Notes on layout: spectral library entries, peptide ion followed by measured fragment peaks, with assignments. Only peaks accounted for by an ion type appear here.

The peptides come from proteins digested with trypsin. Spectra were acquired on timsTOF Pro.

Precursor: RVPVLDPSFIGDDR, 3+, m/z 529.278
290.1429=1647 = y2
405.1721=462 = y3
445.1676=470 = y4-NH3
452.2959=5922 = b4
453.7170=523 = y8++
462.1932=6313 = y4
537.3899=1437 = a5
558.2429=435 = y5-NH3
565.3806=4982 = b5
575.2714=2893 = y5
680.4098=9999 = b6
722.3465=5009 = y6
791.3683=470 = y7-H2O
809.3766=4633 = y7
864.4895=2788 = b8
888.4207=854 = y8-H2O
906.4323=3962 = y8
ID confidence: high

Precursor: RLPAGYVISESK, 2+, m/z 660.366
450.2169=668 = y4
479.2789=175 = b9++
495.3037=199 = b5
563.3019=128 = y5
658.3639=959 = b6
729.4373=488 = a7
757.4337=1520 = b7
842.5230=484 = a8
870.5152=552 = b8
929.5507=130 = a9
939.5303=238 = b9-H2O
957.5468=382 = b9
1058.5929=462 = a10
1086.5900=330 = b10
1173.6193=244 = b11
1319.7272=9999 = precursor
ID confidence: high

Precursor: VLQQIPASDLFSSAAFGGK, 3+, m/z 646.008
341.2165=1504 = b3
353.6740=706 = y8-H2O++
371.1525=2209 = int. PASD
408.2232=1662 = y4
436.2140=395 = y9++
469.2746=4235 = b4
479.2601=3120 = y5
533.2648=387 = y6-NH3
550.2954=2247 = y6
554.3607=1306 = a5
565.3316=1686 = b5-NH3
582.3564=4897 = b5
584.7834=433 = y12-H2O++
620.3015=478 = y7-NH3
637.3303=5126 = y7
668.8340=684 = y14-H2O++
677.8396=387 = y14++
724.3622=9999 = y8
871.4259=9359 = y9
966.4943=767 = y10-H2O
984.5034=858 = y10
ID confidence: high

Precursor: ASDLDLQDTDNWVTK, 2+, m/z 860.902
248.1586=901 = y2
256.0899=2086 = b3-H2O
274.0999=3447 = b3
344.1445=2646 = int. DLD
387.1841=1449 = b4
416.1541=901 = int. DNW
431.1768=1739 = int. SDLD
484.2017=1827 = b5-H2O
502.2118=5956 = b5
533.3090=908 = y4
587.3016=1178 = a6
597.2855=1991 = b6-H2O
601.3030=787 = y10-H2O++
615.2939=4209 = b6
647.3548=1431 = y5
743.3525=2778 = b7
762.3740=3112 = y6
841.3488=1241 = b8-NH3
858.3936=586 = b8
863.4228=4751 = y7
978.4509=8617 = y8
1089.4882=2658 = y9-NH3
1106.5072=9999 = y9
1219.5878=4587 = y10
1334.6229=2810 = y11
1649.7667=1506 = y14
1720.7971=3244 = precursor
ID confidence: high

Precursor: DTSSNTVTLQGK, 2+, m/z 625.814
217.0799=862 = b2
286.0962=963 = b3-H2O
314.1790=1014 = y3-H2O
315.1666=2408 = y3-NH3
332.1878=2079 = y3
373.1295=2484 = b4-H2O
391.1406=887 = b4
416.2130=1597 = int. NTVT
445.2734=3296 = y4
505.1808=1242 = b5
508.7697=1318 = y10-H2O++
529.2939=862 = y5-NH3
546.3231=9086 = y5
606.2297=1216 = b6
645.3945=7099 = y6
746.4383=9999 = y7
843.4506=2433 = y8-NH3
860.4770=3903 = y8
929.5044=2041 = y9-H2O
930.4821=2041 = y9-NH3
947.5113=4550 = y9
1016.5449=7450 = y10-H2O
1034.5439=2624 = y10
ID confidence: high